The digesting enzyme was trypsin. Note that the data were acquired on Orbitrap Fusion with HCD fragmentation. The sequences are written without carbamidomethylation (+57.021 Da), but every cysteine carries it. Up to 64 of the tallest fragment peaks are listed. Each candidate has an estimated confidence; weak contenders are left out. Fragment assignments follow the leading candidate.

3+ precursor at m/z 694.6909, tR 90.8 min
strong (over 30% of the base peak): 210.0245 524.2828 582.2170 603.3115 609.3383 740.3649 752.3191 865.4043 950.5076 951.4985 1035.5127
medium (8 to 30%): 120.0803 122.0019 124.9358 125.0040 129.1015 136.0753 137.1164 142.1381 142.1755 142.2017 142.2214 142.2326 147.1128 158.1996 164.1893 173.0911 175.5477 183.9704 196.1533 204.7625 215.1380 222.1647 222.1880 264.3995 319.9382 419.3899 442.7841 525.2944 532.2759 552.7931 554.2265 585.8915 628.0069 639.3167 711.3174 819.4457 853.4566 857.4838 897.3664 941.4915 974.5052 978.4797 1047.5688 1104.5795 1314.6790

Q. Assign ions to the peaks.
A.
- y1-H2O, 129.10
- y1, 147.11
- a2, 173.09
- y10²⁺, 524.28
- y5, 532.28
- y11²⁺, 552.79
- b5, 582.22
- y6, 603.31
- y12²⁺, 609.34
- y7, 740.36
- b7, 752.32
- y16²⁺, 819.45
- y8, 853.46
- b8, 865.40
- y18²⁺, 941.49
- y9, 950.51
- b9, 978.48
- b10, 1035.51
- y10, 1047.57
- y11, 1104.58

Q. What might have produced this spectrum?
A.
- AEDEHLGILGPPIHANVGDK (0.99)

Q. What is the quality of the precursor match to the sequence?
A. The theoretical m/z is 694.6920, which gives an error of -1.6 ppm.